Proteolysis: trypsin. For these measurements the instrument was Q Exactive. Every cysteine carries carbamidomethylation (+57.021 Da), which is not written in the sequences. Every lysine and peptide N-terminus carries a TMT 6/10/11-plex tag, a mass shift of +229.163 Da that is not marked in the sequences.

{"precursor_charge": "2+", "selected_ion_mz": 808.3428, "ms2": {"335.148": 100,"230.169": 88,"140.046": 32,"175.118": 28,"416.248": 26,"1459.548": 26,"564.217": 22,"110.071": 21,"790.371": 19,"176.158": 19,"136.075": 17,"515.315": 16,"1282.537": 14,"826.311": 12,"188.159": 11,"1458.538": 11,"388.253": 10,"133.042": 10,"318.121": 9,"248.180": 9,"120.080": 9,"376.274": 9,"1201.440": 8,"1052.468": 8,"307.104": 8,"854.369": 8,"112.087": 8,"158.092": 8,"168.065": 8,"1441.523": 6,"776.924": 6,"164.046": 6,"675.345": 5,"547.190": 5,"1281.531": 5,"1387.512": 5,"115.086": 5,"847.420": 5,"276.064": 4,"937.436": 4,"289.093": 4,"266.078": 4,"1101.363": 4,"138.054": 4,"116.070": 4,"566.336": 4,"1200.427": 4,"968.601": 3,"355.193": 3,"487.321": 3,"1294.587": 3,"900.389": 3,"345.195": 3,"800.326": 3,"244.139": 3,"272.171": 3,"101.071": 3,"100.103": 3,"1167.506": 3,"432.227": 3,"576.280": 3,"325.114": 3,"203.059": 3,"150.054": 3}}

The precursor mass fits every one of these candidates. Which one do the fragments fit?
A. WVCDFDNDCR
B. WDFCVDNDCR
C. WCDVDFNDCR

A.

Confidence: 99%
Assigned peaks: 175.118 [y1], 335.148 [y2], 564.217 [y4], 826.311 [y6], 1101.363 [y8], 1200.427 [y9], 416.248 [b1], 515.315 [b2], 675.345 [b3], 790.371 [b4], 937.436 [b5], 1052.468 [b6], 1281.531 [b8], 158.092 [y1-NH3], 318.121 [y2-NH3], 547.190 [y4-NH3], 388.253 [a1], 487.321 [a2], 276.064 [CD internal], 112.087 [R-NH3 immonium], 120.080 [F immonium], 133.042 [C(cam) immonium], 230.169 [tag ion]